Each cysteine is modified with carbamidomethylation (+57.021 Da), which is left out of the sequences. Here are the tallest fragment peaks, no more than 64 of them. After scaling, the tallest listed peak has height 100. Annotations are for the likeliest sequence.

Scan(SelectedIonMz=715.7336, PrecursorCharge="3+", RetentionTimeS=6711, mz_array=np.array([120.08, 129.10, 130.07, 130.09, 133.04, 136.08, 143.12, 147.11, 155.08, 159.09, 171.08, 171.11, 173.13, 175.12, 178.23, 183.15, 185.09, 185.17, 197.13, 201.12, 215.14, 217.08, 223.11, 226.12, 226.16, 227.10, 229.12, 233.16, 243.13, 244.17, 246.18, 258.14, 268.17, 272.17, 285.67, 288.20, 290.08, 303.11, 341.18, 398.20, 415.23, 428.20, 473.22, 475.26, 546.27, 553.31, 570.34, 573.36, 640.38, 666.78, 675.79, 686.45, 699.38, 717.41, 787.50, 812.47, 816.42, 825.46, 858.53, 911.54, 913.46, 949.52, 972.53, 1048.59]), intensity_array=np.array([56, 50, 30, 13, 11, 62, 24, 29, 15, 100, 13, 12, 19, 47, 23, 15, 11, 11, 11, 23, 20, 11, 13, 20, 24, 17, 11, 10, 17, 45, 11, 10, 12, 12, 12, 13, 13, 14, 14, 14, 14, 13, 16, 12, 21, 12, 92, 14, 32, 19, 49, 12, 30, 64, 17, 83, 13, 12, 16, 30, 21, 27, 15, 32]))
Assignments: no assignments
Putative IDs: no reliable match
Measured neutral mass: 2144.179 Da

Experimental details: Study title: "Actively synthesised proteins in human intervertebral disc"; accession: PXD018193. The sample was sourced from Homo sapiens. Sample conditions: material: nucleus pulposus; treatment: ex vivo explant culture with heavy arginine and lysine in hypoxia (1% oxygen); time: 7 days; medium: arginine- and lysine-free alpha-MEM with 10% dialysed FBS, Arg6 and Lys4. The proteins were cleaved with trypsin. Spectra were acquired by HCD fragmentation; the instrument was Orbitrap Fusion Lumos.